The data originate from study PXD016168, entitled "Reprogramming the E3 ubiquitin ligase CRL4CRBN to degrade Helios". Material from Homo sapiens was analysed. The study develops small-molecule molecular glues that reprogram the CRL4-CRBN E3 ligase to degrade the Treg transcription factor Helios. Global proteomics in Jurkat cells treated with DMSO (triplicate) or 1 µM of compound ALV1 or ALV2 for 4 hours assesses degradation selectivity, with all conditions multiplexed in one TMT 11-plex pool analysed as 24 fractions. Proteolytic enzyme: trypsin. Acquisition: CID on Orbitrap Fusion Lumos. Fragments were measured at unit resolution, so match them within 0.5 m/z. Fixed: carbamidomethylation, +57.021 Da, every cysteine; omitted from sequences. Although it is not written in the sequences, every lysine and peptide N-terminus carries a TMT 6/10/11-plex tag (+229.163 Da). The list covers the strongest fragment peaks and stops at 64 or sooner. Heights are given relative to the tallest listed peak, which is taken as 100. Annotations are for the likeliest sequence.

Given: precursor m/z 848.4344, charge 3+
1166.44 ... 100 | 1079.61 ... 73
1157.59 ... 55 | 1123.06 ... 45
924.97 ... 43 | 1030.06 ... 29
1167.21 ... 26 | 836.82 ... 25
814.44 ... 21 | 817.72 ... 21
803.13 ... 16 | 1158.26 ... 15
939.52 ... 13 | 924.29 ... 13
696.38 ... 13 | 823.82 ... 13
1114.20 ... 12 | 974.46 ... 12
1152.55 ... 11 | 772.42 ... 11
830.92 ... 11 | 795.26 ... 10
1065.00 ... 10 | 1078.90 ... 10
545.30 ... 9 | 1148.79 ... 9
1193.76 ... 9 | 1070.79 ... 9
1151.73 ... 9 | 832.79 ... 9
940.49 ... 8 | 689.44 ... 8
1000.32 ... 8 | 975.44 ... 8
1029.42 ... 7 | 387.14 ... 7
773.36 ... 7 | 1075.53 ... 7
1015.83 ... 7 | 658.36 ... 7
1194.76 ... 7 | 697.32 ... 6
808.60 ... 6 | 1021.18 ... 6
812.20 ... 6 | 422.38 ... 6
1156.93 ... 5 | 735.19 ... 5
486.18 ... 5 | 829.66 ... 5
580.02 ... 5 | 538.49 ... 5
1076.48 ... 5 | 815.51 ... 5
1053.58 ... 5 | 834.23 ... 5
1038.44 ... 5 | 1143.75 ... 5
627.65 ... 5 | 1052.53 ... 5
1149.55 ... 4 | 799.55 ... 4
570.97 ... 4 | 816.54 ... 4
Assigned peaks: 387.14 y4, 486.18 y5, 696.38 y7, 939.52 y9, 1052.53 y10, 1065.00 y20^2, 545.30 b2, 658.36 b3, 772.42 b4, 974.46 b6, 1075.53 b7, 689.44 b10^2, 803.13 b12^2, 924.29 b14^2, 1078.90 b17^2, 1123.06 b18^2, 1166.44 b19^2, 1157.59 b19-H2O^2 or b19-NH3^2, 697.32 y7+i, 940.49 y9+i, 975.44 b6+i, 1076.48 b7+i
Suggested sequence: WELNAMTTNSNISRPIVSSHG
Probability correct: 99%
Competing matches: n/a
PTMs: only the fixed ones; Monoisotopic mass: 2542.2801 Da; Precursor error: +0.5 ppm; From protein: Kelch domain-containing protein 3 (KLHDC3, Q9BQ90); Protein positions: 362-382; Precursor neutral mass: 2542.281 Da; Order not shown by the fragments: A5-M6, T8-S10, S13-R14, P15-I16, H20-G21